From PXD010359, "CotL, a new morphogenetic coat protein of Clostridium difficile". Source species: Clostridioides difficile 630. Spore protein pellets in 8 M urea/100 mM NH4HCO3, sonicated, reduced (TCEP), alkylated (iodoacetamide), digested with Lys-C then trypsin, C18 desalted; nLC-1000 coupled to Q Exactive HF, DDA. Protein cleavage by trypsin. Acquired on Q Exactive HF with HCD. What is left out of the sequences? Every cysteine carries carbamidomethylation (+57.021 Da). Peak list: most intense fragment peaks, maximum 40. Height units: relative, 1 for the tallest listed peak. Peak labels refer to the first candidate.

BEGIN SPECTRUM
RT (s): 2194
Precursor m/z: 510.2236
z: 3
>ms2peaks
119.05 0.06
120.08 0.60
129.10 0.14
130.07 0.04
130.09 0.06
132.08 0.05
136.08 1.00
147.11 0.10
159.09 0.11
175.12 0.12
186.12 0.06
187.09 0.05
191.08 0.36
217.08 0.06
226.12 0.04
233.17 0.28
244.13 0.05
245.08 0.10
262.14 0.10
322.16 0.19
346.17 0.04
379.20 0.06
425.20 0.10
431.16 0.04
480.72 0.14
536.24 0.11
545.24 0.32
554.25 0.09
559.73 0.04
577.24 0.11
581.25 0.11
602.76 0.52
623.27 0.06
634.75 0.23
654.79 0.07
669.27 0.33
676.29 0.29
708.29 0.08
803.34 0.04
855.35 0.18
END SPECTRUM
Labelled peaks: 175.12 y1 +R, 346.17 y5²⁺, 577.24 y9²⁺, 634.75 y10²⁺ +D, 708.29 y11²⁺ +F, 803.34 y6-NH3, 545.24 y9-CH4SO²⁺, 602.76 y10-CH4SO²⁺, 676.29 y11-CH4SO²⁺, 233.17 a2, 120.08 immonium F
Candidate peptides:
1. LFDEGM[Oxidation]ECEARR	fairly confident, 90%
Chemical formula: C61H97N19O23S2 | Precursor error: +2.8 ppm | Explained intensity: 40% | Backbone bonds with an ion: 5 of 11 | Neutral mass: 1527.649 Da